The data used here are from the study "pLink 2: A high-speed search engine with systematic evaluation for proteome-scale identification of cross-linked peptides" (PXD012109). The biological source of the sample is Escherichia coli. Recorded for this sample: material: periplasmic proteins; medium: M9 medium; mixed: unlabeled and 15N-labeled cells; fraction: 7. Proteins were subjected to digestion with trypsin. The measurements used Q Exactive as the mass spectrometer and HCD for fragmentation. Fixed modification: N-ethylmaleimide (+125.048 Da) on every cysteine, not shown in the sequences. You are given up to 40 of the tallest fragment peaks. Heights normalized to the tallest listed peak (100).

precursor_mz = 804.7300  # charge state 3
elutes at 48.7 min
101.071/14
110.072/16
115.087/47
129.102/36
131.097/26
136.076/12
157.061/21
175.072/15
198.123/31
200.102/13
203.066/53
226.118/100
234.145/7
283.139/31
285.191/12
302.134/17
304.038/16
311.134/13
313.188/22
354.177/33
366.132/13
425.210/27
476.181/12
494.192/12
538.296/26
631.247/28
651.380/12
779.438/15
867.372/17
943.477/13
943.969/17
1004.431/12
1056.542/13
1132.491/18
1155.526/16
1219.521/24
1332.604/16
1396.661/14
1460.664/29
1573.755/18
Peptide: SDVPQGAAILGAISGAHHVHQM(ox)AE (high, 99%)
Chemical formula: C102H162N32O34S | Precursor mass error: +1.2 ppm | Matched intensity: 57% | Backbone bonds with an ion: 13 of 23 | Source protein: Fructose-bisphosphate aldolase class 2 (fbaA, P0AB72) | Residues: 76-99 | Protein's organism: Escherichia coli | Observed mass: 2411.168 Da
Peaks accounted for: imm Q 101.071; imm H 110.072; a2 175.072; int(GAA) 200.102; b2 203.066; int(PQG) 283.139; b3 302.134; int(GAAI) 313.188; int(PQGA) 354.177; y3 366.132; int(PQGAA) 425.210; y4-H2O 476.181; y4 494.192; int(PQGAAI) 538.296; y5 631.247; y7 867.372; y19++ 943.477; y8 1004.431; y10 1132.491; y11-CH4SO 1155.526; y11 1219.521; y12 1332.604; y14-CH4SO 1396.661; y14 1460.664; y15 1573.755